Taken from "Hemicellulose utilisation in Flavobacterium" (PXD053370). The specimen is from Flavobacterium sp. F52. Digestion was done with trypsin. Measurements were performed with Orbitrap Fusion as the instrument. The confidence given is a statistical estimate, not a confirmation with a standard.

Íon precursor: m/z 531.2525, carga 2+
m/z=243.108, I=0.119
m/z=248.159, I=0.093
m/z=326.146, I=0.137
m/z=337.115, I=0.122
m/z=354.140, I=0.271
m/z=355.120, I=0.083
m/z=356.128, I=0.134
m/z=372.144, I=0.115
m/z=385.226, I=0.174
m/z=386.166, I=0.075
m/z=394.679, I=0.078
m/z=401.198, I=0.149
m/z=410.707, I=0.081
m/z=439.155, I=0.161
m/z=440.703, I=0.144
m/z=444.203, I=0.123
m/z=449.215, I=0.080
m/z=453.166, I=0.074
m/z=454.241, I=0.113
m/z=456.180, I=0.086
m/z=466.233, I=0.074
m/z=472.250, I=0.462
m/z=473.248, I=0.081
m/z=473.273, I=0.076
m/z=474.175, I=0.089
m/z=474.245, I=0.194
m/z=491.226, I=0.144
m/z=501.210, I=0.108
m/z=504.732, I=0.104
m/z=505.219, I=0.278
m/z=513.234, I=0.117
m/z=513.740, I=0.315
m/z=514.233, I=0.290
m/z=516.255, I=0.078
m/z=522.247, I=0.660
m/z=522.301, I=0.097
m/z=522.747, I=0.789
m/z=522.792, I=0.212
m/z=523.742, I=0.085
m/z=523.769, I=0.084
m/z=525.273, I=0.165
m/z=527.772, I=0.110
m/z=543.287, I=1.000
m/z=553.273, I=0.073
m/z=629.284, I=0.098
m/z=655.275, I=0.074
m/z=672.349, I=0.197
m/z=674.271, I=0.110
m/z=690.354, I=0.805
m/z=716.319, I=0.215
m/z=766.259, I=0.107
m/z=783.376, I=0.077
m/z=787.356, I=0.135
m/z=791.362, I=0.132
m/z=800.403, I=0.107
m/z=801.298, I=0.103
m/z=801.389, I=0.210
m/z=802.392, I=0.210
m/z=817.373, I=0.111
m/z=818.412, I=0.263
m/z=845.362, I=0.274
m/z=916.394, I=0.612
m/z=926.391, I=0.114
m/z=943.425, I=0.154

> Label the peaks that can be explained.
y2 +TK 248.159
y4 +SH 472.250
y5 +A 543.287
y6 +F 690.354
y7 +Q 818.412
y4-H2O 454.241
y5-H2O 525.273
y6-H2O 672.349
y7-H2O 800.403
y7-NH3 801.389
y7-NH3²⁺ 401.198
b3-H2O 354.140
b3-NH3 355.120
b4-H2O 501.210
parent-H2O²⁺ 522.247
int. NQ 243.108
int. SHT 326.146
parent-H2O²⁺ isotope 522.747
y7-NH3 isotope 802.392

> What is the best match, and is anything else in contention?
1. ENQFASHTK	99%